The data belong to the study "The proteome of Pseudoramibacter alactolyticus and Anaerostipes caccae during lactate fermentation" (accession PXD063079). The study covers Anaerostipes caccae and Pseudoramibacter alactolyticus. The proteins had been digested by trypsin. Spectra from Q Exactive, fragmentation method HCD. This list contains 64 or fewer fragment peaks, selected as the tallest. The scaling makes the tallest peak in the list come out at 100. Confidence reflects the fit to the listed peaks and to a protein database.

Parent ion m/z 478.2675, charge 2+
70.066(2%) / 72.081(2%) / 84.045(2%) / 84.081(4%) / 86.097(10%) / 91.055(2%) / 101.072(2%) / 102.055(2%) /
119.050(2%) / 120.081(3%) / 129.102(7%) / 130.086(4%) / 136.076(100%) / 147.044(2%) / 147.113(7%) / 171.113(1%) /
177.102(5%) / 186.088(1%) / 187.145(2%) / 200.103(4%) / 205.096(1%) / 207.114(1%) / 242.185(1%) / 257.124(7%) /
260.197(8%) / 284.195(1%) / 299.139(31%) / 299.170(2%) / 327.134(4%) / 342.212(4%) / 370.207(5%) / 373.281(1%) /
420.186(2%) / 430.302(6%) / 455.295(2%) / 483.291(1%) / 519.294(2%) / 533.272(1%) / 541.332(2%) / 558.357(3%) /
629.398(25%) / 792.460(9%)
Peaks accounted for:
147.113,y1
260.197,y2
373.281,y3
430.302,y4
558.357,y5
629.398,y6
792.460,y7
327.134,b2
129.102,y1-H2O
130.086,y1-NH3
242.185,y2-H2O
541.332,y5-NH3
299.139,a2
171.113,int. GI
186.088,int. QG
200.103,int. AQ
257.124,int. AQG
284.195,int. GIL
299.170,int. QGI
370.207,int. AQGI
420.186,int. YAQG
84.045,imm(Q-NH3)
84.081,imm(K-NH3)
86.097,imm(L/I)
101.072,imm(Q)
136.076,imm(Y)
Potential peptides:
1. YYAQGILK	very high, 99%
Formula: C46H70N10O12
Calculated mass: 954.5175 Da
Precursor error: +3.1 ppm
Cleavages seen: 7 of 7
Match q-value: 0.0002
Taxon: Anaerostipes caccae